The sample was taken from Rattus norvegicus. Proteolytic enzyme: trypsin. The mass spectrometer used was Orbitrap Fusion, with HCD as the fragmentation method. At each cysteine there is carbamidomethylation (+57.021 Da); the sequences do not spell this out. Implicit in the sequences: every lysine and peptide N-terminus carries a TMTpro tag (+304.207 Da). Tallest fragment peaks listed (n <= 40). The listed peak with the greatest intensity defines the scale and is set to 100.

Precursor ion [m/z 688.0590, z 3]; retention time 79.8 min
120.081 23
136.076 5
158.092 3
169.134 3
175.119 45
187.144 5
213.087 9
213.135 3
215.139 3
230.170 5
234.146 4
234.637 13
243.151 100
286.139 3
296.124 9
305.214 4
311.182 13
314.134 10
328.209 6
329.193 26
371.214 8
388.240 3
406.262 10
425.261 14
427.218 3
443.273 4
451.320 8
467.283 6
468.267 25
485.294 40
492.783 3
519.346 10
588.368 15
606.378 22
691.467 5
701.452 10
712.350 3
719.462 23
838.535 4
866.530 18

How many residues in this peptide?
16 amino acid residues.

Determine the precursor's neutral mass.
The neutral mass is 2061.155 Da, from (m/z − 1.00728) × 3.

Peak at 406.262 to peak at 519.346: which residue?
With a residue mass of 113.084, leucine or isoleucine (L/I) matches the gap of 113.084.

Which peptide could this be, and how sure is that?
{"TLSLFPDTLLGDPGRR": 0.99}

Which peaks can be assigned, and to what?
* 175.119 = y1
* 388.240 = y3
* 485.294 = y4
* 243.151 = y4^2+
* 492.783 = y9^2+
* 406.262 = b1
* 519.346 = b2
* 606.378 = b3
* 719.462 = b4
* 866.530 = b5
* 158.092 = y1-17
* 371.214 = y3-17
* 467.283 = y4-18
* 468.267 = y4-17
* 234.637 = y4-17^2+
* 588.368 = b3-18
* 701.452 = b4-18
* 691.467 = a4
* 838.535 = a5
* 187.144 = int(TL-28)
* 213.087 = int(PD)
* 215.139 = int(TL)
* 286.139 = int(LGD)
* 296.124 = int(PDT-18)
* 311.182 = int(PGR)
* 314.134 = int(PDT)
* 427.218 = int(PDTL)
* 120.081 = F immonium
* 305.214 = intact tag

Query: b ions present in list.
b1, b2, b3, b4 and b5.

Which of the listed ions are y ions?
y1, y3, y4 and y9.

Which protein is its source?
Potassium voltage-gated channel subfamily A member 6 (Kcna6, P17659), residues 58 to 73.

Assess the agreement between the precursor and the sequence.
The deviation from the calculated m/z of 688.0587 is +0.4 ppm.